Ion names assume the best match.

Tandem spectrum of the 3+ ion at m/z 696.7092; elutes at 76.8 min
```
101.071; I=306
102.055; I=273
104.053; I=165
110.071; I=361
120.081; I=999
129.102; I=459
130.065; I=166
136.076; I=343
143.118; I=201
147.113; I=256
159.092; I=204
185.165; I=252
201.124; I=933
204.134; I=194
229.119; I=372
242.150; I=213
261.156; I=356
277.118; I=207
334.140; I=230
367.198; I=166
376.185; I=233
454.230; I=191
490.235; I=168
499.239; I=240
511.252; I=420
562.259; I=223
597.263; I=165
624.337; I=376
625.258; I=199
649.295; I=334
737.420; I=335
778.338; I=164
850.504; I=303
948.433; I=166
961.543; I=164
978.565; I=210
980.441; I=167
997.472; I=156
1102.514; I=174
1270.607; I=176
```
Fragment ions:
- y1 +K, 147.113
- y2 +G, 204.134
- y3 +Y, 367.198
- y4 +S, 454.230
- y5 +G, 511.252
- y6 +L, 624.337
- y7 +L, 737.420
- y8 +L, 850.504
- y9 +Q, 978.565
- b10, 997.472
- y1-H2O, 129.102
- y9-NH3, 961.543
- b10-NH3, 980.441
- a1, 101.071
- imm(E), 102.055
- imm(Y), 136.076
Proposed peptides:
* QGELAQANNALQLLLGSYGK: 0.99
Chemical formula: C91H150N26O30
Monoisotopic mass: 2087.1011 Da
Intensity explained: 38%
Backbone bonds with an ion: 10 of 19
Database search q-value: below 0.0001

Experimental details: Proteins were digested with trypsin. Fragmentation mode: HCD.